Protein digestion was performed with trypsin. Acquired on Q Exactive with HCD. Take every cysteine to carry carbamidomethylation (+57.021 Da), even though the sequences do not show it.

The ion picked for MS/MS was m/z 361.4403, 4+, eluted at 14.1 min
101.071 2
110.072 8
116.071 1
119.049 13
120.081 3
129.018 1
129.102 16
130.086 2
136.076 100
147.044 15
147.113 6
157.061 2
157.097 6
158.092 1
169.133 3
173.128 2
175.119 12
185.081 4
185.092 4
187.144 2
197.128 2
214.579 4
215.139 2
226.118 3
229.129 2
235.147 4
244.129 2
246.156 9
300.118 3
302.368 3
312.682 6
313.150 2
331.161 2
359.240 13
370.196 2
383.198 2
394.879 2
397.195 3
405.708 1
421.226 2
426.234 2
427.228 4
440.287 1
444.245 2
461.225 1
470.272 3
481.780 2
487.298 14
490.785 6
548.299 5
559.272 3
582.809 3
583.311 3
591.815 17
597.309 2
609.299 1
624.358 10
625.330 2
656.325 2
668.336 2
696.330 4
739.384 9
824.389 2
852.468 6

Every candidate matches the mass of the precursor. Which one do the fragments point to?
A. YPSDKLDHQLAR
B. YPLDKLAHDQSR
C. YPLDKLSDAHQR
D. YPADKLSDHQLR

YPSDKLDHQLAR, choice A.

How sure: secure, 99%
Fragment annotation:
imm. Q	101.071
imm. H	110.072
imm. Y	136.076
internal-PS-CO	157.097
y(1)-NH3	158.092
y(1)	175.119
internal-PS	185.092
y(2)-NH3	229.129
internal-DK	244.129
y(2)	246.156
internal-PSD	300.118
y(5)(2+)	312.682
internal-SDK-H2O	313.150
internal-SDK	331.161
y(3)	359.240
y(6)(2+)	370.196
y(10)(3+)	394.879
y(11)(3+)	427.228
internal-SDKL	444.245
y(4)-NH3	470.272
y(8)-H2O(2+)	481.780
y(4)	487.298
y(8)(2+)	490.785
y(9)(2+)	548.299
y(10)-H2O(2+)	582.809
y(10)-H2O(2+) M+1	583.311
y(10)(2+)	591.815
y(5)	624.358
internal-PSDKLD	656.325
y(6)	739.384
y(7)	852.468